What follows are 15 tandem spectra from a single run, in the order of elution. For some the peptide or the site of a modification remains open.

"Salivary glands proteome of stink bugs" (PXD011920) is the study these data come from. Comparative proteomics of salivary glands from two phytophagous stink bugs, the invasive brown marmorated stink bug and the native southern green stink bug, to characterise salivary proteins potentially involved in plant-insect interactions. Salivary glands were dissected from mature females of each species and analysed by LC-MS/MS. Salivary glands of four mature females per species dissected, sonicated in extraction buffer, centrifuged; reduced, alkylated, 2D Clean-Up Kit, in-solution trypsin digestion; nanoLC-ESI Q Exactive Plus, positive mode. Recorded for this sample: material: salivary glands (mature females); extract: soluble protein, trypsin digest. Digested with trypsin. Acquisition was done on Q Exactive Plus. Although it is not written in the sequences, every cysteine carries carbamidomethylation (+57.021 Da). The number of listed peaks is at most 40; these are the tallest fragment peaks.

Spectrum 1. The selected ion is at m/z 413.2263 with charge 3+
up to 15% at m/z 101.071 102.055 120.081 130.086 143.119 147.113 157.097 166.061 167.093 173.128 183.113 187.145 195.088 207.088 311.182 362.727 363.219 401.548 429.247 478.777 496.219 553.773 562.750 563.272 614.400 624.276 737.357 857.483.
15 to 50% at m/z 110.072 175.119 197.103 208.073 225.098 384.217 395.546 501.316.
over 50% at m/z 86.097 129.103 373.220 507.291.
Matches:
* SHGVN[+0.9840]QLKPTR 98%
Measured neutral mass: 1236.657 Da
Ion assignments: 86.10 [immonium L/I]; 101.07 [immonium Q]; 110.07 [immonium H]; 129.10 [internal GV-CO]; 157.10 [internal GV]; 167.09 [internal HG-CO]; 175.12 [y1+]; 195.09 [internal HG]; 197.10 [a2+]; 207.09 [b2-H2O+]; 225.10 [b2+]; 362.73 [y6-H2O++]; 363.22 [y6-NH3++]; 373.22 [y3+]; 384.22 [y10+++]; 429.25 [y7++]; 478.78 [y8++]; 496.22 [b5+]; 501.32 [y4+]; 507.29 [y9++]; 614.40 [y5+]; 624.28 [b6+]; 737.36 [b7+]; 857.48 [y7+]

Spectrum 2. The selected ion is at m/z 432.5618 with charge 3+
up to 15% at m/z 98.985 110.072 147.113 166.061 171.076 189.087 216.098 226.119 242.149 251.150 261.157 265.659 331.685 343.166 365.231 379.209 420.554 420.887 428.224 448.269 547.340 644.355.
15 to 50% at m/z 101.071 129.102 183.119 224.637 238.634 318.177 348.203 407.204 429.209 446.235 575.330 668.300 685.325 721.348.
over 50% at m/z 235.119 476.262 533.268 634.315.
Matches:
* PHIQVSTSQGNK 99%
Measured neutral mass: 1294.664 Da
Ion assignments: 101.07 [immonium Q]; 110.07 [immonium H]; 129.10 [y1-H2O+]; 147.11 [y1+]; 171.08 [internal ST-H2O]; 189.09 [internal ST]; 216.10 [internal SQ]; 235.12 [b2+]; 238.63 [b4++]; 242.15 [internal IQ]; 251.15 [internal HI]; 261.16 [y2+]; 318.18 [y3+]; 331.69 [b6++]; 348.20 [b3+]; 379.21 [internal HIQ]; 428.22 [y4-H2O+]; 429.21 [y4-NH3+]; 446.24 [y4+]; 448.27 [a4+]; 476.26 [b4+]; 533.27 [y5+]; 575.33 [b5+]; 634.32 [y6+]; 644.36 [b6-H2O+]; 721.35 [y7+]

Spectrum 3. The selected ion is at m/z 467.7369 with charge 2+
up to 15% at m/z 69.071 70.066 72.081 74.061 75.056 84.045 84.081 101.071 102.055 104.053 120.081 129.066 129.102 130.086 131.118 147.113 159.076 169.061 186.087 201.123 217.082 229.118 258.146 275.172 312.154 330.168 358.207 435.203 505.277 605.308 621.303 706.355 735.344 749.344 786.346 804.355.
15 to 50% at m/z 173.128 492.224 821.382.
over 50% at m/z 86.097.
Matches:
* IN[+0.9840]TLGCQK 99%
Measured neutral mass: 933.459 Da
Ion assignments: 74.06 [immonium T]; 84.05 [immonium Q-NH3]; 84.08 [immonium K-NH3]; 86.10 [immonium L/I]; 101.07 [immonium Q]; 129.10 [y1-H2O+]; 130.09 [y1-NH3+]; 147.11 [y1+]; 201.12 [a2+]; 217.08 [internal N[+0.9840]T]; 229.12 [b2+]; 258.15 [y2-NH3+]; 275.17 [y2+]; 312.15 [b3-H2O+]; 330.17 [b3+]; 435.20 [y3+]; 492.22 [y4+]; 605.31 [y5+]; 706.36 [y6+]; 804.36 [y7-NH3+]; 821.38 [y7+]

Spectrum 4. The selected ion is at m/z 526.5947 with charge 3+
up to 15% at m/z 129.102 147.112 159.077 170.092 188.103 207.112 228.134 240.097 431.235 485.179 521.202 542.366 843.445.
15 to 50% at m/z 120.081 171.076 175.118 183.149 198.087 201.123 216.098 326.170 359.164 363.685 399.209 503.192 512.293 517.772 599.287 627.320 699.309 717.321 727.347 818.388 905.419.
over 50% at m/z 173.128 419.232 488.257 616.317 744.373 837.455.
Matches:
* SLDASGEEDEPGIKK via the M+3 peak 50%
Measured neutral mass: 1576.762 Da (M+3 peak)
Ion assignments: 129.10 [y1-H2O+]; 147.11 [y1+]; 173.13 [a2+]; 201.12 [b2+]; 542.37 [y5+]; 744.37 [y14++]

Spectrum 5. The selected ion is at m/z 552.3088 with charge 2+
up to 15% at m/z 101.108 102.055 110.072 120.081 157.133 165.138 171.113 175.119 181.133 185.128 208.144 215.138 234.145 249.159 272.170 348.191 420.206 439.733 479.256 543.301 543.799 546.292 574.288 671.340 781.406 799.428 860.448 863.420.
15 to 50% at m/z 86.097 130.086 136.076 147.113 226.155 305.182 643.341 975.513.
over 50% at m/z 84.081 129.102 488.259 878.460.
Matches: unidentified
Measured neutral mass: 1102.603 Da

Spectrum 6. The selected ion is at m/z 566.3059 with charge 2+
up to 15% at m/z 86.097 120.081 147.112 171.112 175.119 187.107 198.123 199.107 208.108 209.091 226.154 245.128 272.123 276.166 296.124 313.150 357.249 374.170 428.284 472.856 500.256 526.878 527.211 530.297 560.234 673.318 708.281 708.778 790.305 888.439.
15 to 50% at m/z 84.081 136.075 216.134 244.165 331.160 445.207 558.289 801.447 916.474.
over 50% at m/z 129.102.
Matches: none found
Measured neutral mass: 1130.597 Da

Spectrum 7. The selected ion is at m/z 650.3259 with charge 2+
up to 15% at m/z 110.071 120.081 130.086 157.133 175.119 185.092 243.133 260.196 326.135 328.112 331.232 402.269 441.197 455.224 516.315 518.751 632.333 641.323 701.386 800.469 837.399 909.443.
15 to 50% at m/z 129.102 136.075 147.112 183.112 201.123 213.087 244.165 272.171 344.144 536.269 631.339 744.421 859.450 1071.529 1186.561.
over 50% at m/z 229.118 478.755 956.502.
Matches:
* LDDPDLN[+0.9840]NAALK 95%
Measured neutral mass: 1298.637 Da
Ion assignments: 129.10 [y1-H2O+]; 130.09 [y1-NH3+]; 147.11 [y1+]; 185.09 [internal DP-CO]; 201.12 [a2+]; 213.09 [internal DP]; 229.12 [b2+]; 260.20 [y2+]; 326.14 [b3-H2O+]; 328.11 [internal DDP]; 331.23 [y3+]; 344.14 [b3+]; 402.27 [y4+]; 441.20 [b4+]; 478.76 [y9++]; 516.32 [y5+]; 536.27 [y10++]; 631.34 [y6+]; 641.32 [precursor-H2O++]; 744.42 [y7+]; 859.45 [y8+]; 956.50 [y9+]; 1071.53 [y10+]; 1186.56 [y11+]

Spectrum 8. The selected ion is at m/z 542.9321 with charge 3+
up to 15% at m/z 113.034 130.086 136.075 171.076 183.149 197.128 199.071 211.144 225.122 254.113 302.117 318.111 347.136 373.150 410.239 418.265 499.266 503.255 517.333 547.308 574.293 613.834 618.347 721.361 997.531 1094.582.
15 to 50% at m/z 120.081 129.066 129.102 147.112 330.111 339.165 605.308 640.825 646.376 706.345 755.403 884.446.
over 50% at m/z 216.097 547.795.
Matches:
* TNMADPLEHATGLEK 99%
Measured neutral mass: 1625.774 Da
Ion assignments: 129.10 [y1-H2O+]; 130.09 [y1-NH3+]; 147.11 [y1+]; 183.15 [internal PL-CO]; 199.07 [b2-NH3+]; 211.14 [internal PL]; 216.10 [b2+]; 318.11 [internal MAD]; 330.11 [b3-NH3+]; 347.14 [b3+]; 499.27 [y9++]; 547.31 [y5+]; 547.80 [y10++]; 605.31 [y11++]; 618.35 [y6+]; 640.83 [y12++]; 706.35 [y13++]; 755.40 [y7+]; 884.45 [y8+]; 997.53 [y9+]; 1094.58 [y10+]

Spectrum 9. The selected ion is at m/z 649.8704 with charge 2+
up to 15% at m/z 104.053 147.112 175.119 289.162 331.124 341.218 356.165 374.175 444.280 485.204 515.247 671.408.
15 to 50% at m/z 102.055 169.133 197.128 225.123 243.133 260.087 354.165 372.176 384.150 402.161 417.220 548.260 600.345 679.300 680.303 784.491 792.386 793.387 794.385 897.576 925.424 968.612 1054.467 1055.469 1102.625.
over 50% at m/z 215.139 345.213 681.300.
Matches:
* SGDAAIINLVPTK 99%
Measured neutral mass: 1297.726 Da
Ion assignments: 147.11 [y1+]; 260.09 [b3+]; 331.12 [b4+]; 341.22 [internal IIN]; 345.21 [y3+]; 384.15 [b5-H2O+]; 402.16 [b5+]; 444.28 [y4+]; 515.25 [b6+]; 671.41 [y6+]; 784.49 [y7+]; 897.58 [y8+]; 968.61 [y9+]

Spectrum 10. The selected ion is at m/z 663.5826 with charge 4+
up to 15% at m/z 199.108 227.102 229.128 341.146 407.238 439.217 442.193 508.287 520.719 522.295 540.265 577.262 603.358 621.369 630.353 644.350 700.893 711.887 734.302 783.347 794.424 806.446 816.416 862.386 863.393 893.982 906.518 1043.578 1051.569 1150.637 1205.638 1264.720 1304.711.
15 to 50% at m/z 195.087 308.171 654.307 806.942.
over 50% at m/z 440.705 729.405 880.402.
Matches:
* GHLVTLWVHPFLGPGCPPNMYEK via the M+2 peak 80%
* GHLVTLWVHPFLGPGCPPN[+0.9840]MYEK via the M+1 peak 20%
The extra dalton could be deamidation or an isotope peak.
Measured neutral mass: 2650.301 Da (M+2 peak)
Ion assignments under the best match: 195.09 [b2+]; 308.17 [b3+]; 407.24 [b4+]; 439.22 [y3+]; 508.29 [b5+]; 522.30 [b9++]; 603.36 [b6-H2O+]; 621.37 [b6+]; 644.35 [b11++]; 700.89 [b12++]; 729.41 [b13++]; 806.45 [b15++]; 806.94 [b15++ 13C]; 863.39 [y15-H2O++]; 906.52 [b8+]; 1043.58 [b9+]

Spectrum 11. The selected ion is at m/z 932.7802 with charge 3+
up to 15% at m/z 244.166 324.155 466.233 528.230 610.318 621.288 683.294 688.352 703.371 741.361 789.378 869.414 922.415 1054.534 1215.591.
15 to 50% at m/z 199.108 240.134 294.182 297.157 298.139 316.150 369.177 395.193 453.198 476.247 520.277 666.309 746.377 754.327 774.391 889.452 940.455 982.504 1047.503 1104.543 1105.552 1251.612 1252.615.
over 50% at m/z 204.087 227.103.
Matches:
* VAWGGESPGVIVGGCDN[+0.9840]GVIQMYNVSK via the M+2 peak 60%
Measured neutral mass: 2795.319 Da (M+2 peak)
Ion assignments: 610.32 [y5+]; 741.36 [y6+]; 869.41 [y7+]; 940.46 [b10+]; 982.50 [y8+]

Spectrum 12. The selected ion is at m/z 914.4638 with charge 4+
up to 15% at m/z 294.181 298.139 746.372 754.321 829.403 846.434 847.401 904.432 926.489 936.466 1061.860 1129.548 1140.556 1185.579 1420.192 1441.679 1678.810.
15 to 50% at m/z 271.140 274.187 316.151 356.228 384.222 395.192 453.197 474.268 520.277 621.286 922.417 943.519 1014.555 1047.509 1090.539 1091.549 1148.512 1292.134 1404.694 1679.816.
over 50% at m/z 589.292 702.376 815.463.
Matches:
* VGNLSFEVPKPGDMVFEKPYSESTAQLIDAEVR via the M+2 peak 90%
Measured neutral mass: 3653.826 Da (M+2 peak)
Ion assignments: 271.14 [b3+]; 274.19 [y2+]; 356.23 [a4+]; 384.22 [b4+]; 474.27 [y4+]; 589.29 [y5+]; 702.38 [y6+]; 815.46 [y7+]; 829.40 [b8-NH3+]; 846.43 [b8+]; 926.49 [y8-NH3+]; 936.47 [y25+++]; 943.52 [y8+]; 1014.56 [y9+]; 1090.54 [y29+++]; 1091.55 [y19++]; 1678.81 [y15+]; 1679.82 [y15+ 13C]

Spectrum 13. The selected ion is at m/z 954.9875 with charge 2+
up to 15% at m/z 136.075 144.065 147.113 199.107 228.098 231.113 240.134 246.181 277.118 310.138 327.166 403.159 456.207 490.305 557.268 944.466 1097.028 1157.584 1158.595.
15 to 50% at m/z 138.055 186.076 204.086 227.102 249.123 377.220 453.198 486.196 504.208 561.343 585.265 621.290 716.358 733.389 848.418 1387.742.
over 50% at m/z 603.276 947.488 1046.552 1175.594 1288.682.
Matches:
* EFSGTVIEVVN[+0.9840]GDALMVK 99%
Measured neutral mass: 1907.960 Da
Ion assignments: 147.11 [y1+]; 246.18 [y2+]; 249.12 [a2+]; 277.12 [b2+]; 377.22 [y3+]; 403.16 [b4-H2O+]; 490.31 [y4+]; 504.21 [b5-H2O+]; 561.34 [y5+]; 603.28 [b6-H2O+]; 621.29 [b6+]; 716.36 [b7-H2O+]; 733.39 [y7+]; 848.42 [y8+]; 944.47 [b9-H2O+]; 947.49 [y9+]; 1046.55 [y10+]; 1157.58 [y11-H2O+]; 1158.60 [y11-H2O+ 13C]; 1175.59 [y11+]; 1288.68 [y12+]; 1387.74 [y13+]

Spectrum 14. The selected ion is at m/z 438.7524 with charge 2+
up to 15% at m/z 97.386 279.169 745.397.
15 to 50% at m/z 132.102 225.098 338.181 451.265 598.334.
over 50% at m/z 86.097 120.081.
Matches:
* SHLLFFL 99%
Measured neutral mass: 875.490 Da
Ion assignments: 86.10 [immonium L/I]; 120.08 [immonium F]; 132.10 [y1+]; 225.10 [b2+]; 279.17 [y2+]; 338.18 [b3+]; 451.27 [b4+]; 598.33 [b5+]; 745.40 [b6+]

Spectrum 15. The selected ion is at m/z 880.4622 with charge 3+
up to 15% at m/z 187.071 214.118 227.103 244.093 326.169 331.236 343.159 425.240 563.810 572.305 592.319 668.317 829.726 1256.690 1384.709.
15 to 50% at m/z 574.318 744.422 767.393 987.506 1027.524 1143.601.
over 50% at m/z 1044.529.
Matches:
* VNEPDLVLFVGEALVGNEAVDQLAK 90%
Measured neutral mass: 2638.365 Da
Ion assignments: 187.07 [internal GE]; 214.12 [b2+]; 227.10 [internal EP]; 244.09 [internal NE]; 326.17 [internal PDL]; 331.24 [y3+]; 343.16 [b3+]; 425.24 [internal PDLV]; 572.31 [y11++]; 574.32 [y5+]; 668.32 [b6+]; 744.42 [y7+]; 767.39 [b7+]; 987.51 [y9+]; 1044.53 [y10+]; 1143.60 [y11+]; 1256.69 [y12+]